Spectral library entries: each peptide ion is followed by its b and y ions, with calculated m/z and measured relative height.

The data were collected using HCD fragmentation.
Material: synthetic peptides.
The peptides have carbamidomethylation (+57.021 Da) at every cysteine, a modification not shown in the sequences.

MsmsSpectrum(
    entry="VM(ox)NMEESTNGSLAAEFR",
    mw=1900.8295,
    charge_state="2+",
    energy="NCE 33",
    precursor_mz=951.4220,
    masses=[1152.564,1410.650,1281.607,361.154,247.111,322.187,1065.532,964.485,1655.733,850.442,593.304,522.267,1541.690,451.230,175.119,706.388,793.420,492.194,621.237,750.280],
    heights=[100,79,76,64,49,48,48,45,43,43,35,29,23,20,20,18,15,14,7,4],
    assignment=["y11","y13","y12","b3","b2","y2","y10","y9","y15","y8","y5","y4","y14","y3","y1","y6","y7","b4","b5","b6"]
)

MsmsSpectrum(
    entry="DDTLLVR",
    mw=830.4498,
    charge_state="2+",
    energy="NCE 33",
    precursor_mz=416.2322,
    masses=[175.119,387.271,500.355,601.403,274.187,231.061,332.109],
    heights=[100,62,35,30,20,18,6],
    assignment=["y1","y3","y4","y5","y2","b2","b3"]
)

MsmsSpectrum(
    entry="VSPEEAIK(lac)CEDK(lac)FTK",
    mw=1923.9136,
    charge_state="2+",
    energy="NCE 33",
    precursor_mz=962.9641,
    masses=[595.345,710.372,395.229,839.415,147.113,248.160,889.911,187.108,613.283,284.160,542.246,413.203],
    heights=[100,91,80,75,69,68,37,30,26,23,19,14],
    assignment=["y4","y5","y3","y6","y1","y2","b14++","b2","b6","b3","b5","b4"]
)

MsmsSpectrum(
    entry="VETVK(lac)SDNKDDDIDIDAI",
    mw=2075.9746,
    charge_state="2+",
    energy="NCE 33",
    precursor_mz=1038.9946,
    masses=[229.118,330.166,1418.628,429.234,1646.739,203.139,132.102,709.818,1303.601,1648.755,629.350,318.166,1188.574],
    heights=[100,49,33,16,13,12,11,10,8,7,7,7,4],
    assignment=["b2","b3","b12","b4","b14","y2","y1","b12++","b11","y14","b5","y3","b10"]
)

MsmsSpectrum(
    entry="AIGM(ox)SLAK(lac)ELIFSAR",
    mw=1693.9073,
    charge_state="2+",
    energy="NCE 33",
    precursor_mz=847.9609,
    masses=[1106.620,1035.583,1306.737,835.467,480.257,1219.704,242.150,706.425,593.341,333.188,246.156,175.119,185.128,389.185,476.217,1510.793,589.301,989.497,660.339,518.295,1102.581,860.455,727.390,553.814],
    heights=[100,60,53,50,45,30,28,27,25,23,19,18,16,8,7,7,3,2,2,2,2,1,1,1],
    assignment=["y9","y8","y11","y7","y4","y10","b3","y6","y5","y3","y2","y1","b2","b4","b5","y13","b6","b9","b7","y8++","b10","b8","y12++","y9++"]
)

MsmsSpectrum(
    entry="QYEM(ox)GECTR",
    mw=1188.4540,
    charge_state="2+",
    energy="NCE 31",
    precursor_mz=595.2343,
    masses=[175.119,622.261,276.167,292.129,421.172,449.673,568.207,769.297,565.240],
    heights=[100,61,44,32,18,18,6,1,1],
    assignment=["y1","y5","y2","b2","b3","y7++","b4","y6","y4"]
)

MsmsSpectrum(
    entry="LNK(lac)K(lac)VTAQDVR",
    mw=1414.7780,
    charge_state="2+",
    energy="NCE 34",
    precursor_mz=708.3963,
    masses=[788.426,689.358,988.542,274.187,428.250,1188.658,588.310,175.119,517.273,228.134,594.833,389.214,628.366,1302.701,727.435],
    heights=[100,79,67,60,48,29,21,16,10,9,7,7,6,3,3],
    assignment=["y7","y6","y8","y2","b3","y9","y5","y1","y4","b2","y9++","y3","b4","y10","b5"]
)

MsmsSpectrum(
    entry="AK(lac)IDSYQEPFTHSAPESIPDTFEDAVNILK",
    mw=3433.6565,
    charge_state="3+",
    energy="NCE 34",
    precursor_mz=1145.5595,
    masses=[272.160,1361.695,244.166,147.113,657.429,385.245,260.197,487.324,1425.143,901.499,1149.615,1489.696,1531.699,1525.717,1787.906,937.434,373.281,586.392,681.351,772.456,1104.521,1264.642,1048.567,1007.468,500.271],
    heights=[100,63,44,19,19,17,17,17,16,11,10,10,10,9,9,8,8,7,7,7,6,6,5,5,5],
    assignment=["b2","y12","y4++","y1","y6","b3","y2","y4","b25++","y8","y10","b12","b27++","y27++","y16","b16++","y3","y5","y12++","y7","b9","y11","y9","b8","b4"]
)

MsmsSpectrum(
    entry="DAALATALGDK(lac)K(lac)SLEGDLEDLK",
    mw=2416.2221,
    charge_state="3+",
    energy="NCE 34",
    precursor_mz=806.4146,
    masses=[258.108,1118.558,918.441,789.399,187.071,147.113,260.197,1318.674,371.193,1031.526,375.224,617.350,442.230,504.266,614.314,516.266,732.377,902.465,727.398],
    heights=[100,85,62,61,52,28,27,23,22,22,19,15,13,11,7,7,6,6,6],
    assignment=["b3","y10","y8","y7","b2","y1","y2","y11","b4","y9","y3","y5","b5","y4","b7","y9++","y6","y15++","b8"]
)

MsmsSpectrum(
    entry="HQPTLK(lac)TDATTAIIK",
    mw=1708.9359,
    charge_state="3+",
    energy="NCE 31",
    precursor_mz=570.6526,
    masses=[266.125,147.113,933.525,832.477,646.413,577.309,464.225,260.197,717.451,777.425,373.281,545.366,363.178,444.318,389.216,439.740,567.324,1133.641,416.742,289.158,187.144,993.500,532.772,583.296,669.338,232.616,786.946,359.229,633.820,1165.585,323.710],
    heights=[100,60,39,37,37,36,32,30,28,20,19,14,11,10,10,10,9,8,7,3,3,3,2,2,2,2,1,1,1,1,1],
    assignment=["b2","y1","y9","y8","y6","b5","b4","y2","y7","b6","y3","y5","b3","y4","b6++","b7++","y10++","y10","y8++","b5++","y3++","b8","b9++","b10++","b12++","b4++","y14++","y7++","b11++","b10","y6++"]
)

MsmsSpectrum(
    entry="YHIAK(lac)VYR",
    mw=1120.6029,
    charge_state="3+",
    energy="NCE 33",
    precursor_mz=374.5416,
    masses=[301.130,338.182,175.119,414.214,437.251,485.251,637.367,708.404,685.367,821.488,319.187,219.129,169.595],
    heights=[100,72,60,54,54,17,5,5,3,2,1,1,1],
    assignment=["b2","y2","y1","b3","y3","b4","y4","y5","b5","y6","y4++","y3++","y2++"]
)

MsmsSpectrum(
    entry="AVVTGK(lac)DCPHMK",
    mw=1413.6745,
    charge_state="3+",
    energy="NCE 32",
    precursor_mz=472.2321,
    masses=[171.113,512.265,147.113,278.153,522.734,415.212,270.181,1044.460,371.229,628.366,452.216,622.792],
    heights=[100,40,35,25,20,17,9,8,4,1,1,1],
    assignment=["b2","y4","y1","y2","y8++","y3","b3","y8","b4","b6","b8++","y10++"]
)